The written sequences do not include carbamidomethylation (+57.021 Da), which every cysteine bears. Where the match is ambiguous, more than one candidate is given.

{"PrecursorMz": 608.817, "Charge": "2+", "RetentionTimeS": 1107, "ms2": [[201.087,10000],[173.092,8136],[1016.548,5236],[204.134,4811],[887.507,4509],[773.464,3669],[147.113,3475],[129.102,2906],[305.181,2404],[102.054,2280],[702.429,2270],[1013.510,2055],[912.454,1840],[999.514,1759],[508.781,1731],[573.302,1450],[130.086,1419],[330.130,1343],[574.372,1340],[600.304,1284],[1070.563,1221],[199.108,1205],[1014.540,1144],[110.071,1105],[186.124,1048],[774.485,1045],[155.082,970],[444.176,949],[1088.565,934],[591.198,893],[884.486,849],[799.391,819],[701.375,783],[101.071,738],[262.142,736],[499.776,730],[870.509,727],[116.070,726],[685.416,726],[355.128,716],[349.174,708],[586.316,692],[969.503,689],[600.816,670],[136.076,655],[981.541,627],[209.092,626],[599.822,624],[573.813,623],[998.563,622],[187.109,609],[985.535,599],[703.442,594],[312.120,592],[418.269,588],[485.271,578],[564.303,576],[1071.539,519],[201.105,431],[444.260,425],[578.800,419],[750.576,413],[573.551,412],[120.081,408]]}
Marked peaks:
* 147.11 = y1 +K
* 204.13 = y2 +G
* 305.18 = y3 +T
* 418.27 = y4 +L
* 574.37 = y5 +R
* 702.43 = y6 +Q
* 773.46 = y7 +A
* 887.51 = y8 +N
* 444.26 = y8^2+
* 1016.55 = y9 +E
* 508.78 = y9^2+
* 573.30 = y10^2+ +E
* 201.09 = b2 +AE
* 330.13 = b3 +E
* 444.18 = b4 +N
* 912.45 = b8
* 1013.51 = b9 +T
* 129.10 = y1-H2O
* 130.09 = y1-NH3
* 186.12 = y2-H2O
* 187.11 = y2-NH3
* 999.51 = y9-NH3
* 499.78 = y9-H2O^2+
* 564.30 = y10-H2O^2+
* 312.12 = b3-H2O
* 173.09 = a2
* 599.82 = prec-H2O^2+
* 600.30 = prec-NH3^2+
* 101.07 = Imm-Q
* 102.05 = Imm-E
Putative peptide: AEENAQRLTGK, probability 99%
Calculated mass: 1215.6208 Da
Backbone bonds with an ion: 10 of 10
Protein: Protein-lysine N-trimethyltransferase SMYD5 (SMYD5, Q6GMV2)
Protein positions: 80-90
Taxon: Homo sapiens
Order not fixed by the main ion series: none

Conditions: The sample analysed here came from Homo sapiens. The sample was digested using trypsin. Note that fragmentation was by HCD.